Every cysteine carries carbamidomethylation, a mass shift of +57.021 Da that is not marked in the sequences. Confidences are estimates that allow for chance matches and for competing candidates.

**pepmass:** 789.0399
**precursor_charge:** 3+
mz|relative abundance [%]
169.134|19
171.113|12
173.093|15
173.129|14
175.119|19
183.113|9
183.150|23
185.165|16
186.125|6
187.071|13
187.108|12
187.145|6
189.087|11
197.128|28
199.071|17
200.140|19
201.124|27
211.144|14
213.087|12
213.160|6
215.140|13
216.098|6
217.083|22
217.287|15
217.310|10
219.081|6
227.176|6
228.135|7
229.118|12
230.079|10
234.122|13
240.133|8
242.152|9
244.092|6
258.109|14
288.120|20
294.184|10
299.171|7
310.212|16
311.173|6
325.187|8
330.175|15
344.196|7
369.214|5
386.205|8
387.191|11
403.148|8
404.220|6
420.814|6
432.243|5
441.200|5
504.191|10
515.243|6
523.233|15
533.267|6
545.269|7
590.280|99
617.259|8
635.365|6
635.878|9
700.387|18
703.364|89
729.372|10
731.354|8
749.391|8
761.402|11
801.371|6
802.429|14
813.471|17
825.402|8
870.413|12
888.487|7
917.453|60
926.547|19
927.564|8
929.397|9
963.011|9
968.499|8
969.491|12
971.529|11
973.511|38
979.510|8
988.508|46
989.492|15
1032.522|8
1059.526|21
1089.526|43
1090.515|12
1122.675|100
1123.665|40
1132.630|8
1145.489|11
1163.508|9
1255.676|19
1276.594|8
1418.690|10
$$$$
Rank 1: DTGETWSAVTDLTADVIGEQEK [secure, 99%]
Modifications: none; Molecular formula: C100H157N25O41; Share of listed intensity explained: 35%; Precursor neutral mass: 2364.098 Da; Order not fixed by the main ion series: D1-T2, G3-E4, W6-V9, T10-D11, Q20-K22
Labelled peaks:
189.09 a2+
199.07 b2-H2O+
217.08 b2+
288.12 int(TGE)
386.21 y3-H2O+
387.19 y3-NH3+
403.15 b4+
404.22 y3+
504.19 b5+
515.24 y4-H2O+
533.27 y4+
545.27 y10++
590.28 y5+
703.36 y6+
802.43 y7+
917.45 y8+
929.40 b9-H2O+
988.51 y9+
1089.53 y10+
1145.49 b11-H2O+
1163.51 b11+
1276.59 b12+
1418.69 y13+

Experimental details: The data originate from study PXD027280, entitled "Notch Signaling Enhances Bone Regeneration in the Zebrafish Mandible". Organism(s): Danio rerio. Conditions of this sample: material: regenerating mandible tissue. The protease here was trypsin. Note that the instrument was Q Exactive HF. Fragment peaks have been charge-reduced to 1+ wherever their charge could be determined.